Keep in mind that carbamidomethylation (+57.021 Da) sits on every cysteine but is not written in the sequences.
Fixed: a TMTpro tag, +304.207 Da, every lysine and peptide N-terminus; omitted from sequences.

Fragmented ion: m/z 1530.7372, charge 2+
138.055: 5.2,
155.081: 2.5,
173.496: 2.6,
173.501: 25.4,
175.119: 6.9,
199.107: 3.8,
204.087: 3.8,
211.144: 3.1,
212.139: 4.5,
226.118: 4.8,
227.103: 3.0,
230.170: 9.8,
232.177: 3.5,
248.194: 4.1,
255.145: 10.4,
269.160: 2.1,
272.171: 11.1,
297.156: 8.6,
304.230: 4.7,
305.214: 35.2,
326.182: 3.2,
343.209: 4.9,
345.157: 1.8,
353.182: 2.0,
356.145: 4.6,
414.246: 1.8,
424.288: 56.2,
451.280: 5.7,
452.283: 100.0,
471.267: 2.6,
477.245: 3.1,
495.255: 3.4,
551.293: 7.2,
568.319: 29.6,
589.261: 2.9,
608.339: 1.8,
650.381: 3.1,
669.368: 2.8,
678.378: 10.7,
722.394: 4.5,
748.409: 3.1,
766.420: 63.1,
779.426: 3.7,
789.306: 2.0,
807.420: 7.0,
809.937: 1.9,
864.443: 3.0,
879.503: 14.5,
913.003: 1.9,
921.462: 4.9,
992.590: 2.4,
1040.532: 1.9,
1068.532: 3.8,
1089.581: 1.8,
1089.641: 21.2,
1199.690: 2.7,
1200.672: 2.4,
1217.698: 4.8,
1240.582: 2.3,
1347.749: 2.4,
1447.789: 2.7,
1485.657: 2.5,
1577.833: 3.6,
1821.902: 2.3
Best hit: FPEEGGFGDEDETEQPLLPTPGAAPR (0.99)
Matched intensity: 82%; Cleavages seen: 20 of 25; Neutral mass: 3059.460 Da; Order not shown by the fragments: P2-E3, G8-D9, E10-E12, T13-E14
Assigned peaks:
175.119 y1
272.171 y2
343.209 y3
414.246 y4
471.267 y5
568.319 y6
669.368 y7
766.420 y8
879.503 y9
992.590 y10
1089.641 y11
1217.698 y12
1447.789 y14
452.283 b1
678.378 b3
807.420 b4
864.443 b5
921.462 b6
1068.532 b7
1240.582 b9
255.145 y2-NH3
326.182 y3-NH3
551.293 y6-NH3
748.409 y8-H2O
1199.690 y12-H2O
1200.672 y12-NH3
424.288 a1
650.381 a3
779.426 a4
1040.532 a7
155.081 int PG
199.107 int PT
211.144 int PL
226.118 int QP
227.103 int PE
297.156 int PGAA
353.182 int PTPG
356.145 int PEE
495.255 int PTPGAA
305.214 cleaved tag

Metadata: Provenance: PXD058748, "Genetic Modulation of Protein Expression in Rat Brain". In terms of species, the sample is from Rattus norvegicus. Sample conditions: material: whole brain. The proteins were cleaved with trypsin. Data were collected with HCD fragmentation on Orbitrap Fusion.